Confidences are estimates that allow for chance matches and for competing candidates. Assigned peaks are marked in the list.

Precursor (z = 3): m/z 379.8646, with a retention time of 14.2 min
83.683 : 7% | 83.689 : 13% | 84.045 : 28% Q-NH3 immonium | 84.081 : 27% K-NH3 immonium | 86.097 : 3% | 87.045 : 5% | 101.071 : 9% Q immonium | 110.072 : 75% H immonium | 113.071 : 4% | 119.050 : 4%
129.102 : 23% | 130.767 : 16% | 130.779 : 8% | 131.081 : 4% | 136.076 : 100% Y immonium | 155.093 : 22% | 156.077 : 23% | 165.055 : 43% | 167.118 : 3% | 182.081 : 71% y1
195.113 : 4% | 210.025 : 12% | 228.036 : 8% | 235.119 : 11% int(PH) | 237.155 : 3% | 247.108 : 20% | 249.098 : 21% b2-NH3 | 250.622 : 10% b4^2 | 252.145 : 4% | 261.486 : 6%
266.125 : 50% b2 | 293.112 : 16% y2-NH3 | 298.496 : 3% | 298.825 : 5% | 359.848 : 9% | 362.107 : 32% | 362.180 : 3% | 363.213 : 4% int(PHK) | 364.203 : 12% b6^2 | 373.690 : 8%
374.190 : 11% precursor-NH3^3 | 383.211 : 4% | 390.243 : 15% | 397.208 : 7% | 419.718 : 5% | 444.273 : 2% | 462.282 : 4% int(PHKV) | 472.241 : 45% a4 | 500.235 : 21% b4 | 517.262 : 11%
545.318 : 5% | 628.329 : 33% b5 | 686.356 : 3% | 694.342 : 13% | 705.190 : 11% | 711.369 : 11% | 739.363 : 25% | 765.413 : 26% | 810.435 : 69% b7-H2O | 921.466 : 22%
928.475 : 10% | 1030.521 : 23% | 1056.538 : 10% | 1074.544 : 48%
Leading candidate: HQPHKVTQY, 0.99
PTMs: none; Theoretical neutral mass: 1136.5727 Da; Error: -0.6 ppm; Explained intensity: 53%; Bond coverage: 5 of 8; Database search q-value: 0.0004; Precursor neutral mass: 1136.572 Da; Stretches of unproven order: H1-Q2, P3-H4, T7-Q8

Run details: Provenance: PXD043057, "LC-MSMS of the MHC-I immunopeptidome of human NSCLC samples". Taxon: Homo sapiens. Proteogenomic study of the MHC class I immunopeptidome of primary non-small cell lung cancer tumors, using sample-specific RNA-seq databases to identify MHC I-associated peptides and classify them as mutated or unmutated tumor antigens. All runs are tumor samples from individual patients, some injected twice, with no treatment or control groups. Recorded for this sample: material: lung tumor tissue; clinical group: non-small cell lung carcinoma; extract: MHC class I immunoprecipitation (W6/32), eluted peptides. Data were acquired on peptides that had not been treated with a protease. Instrument = orbitrap.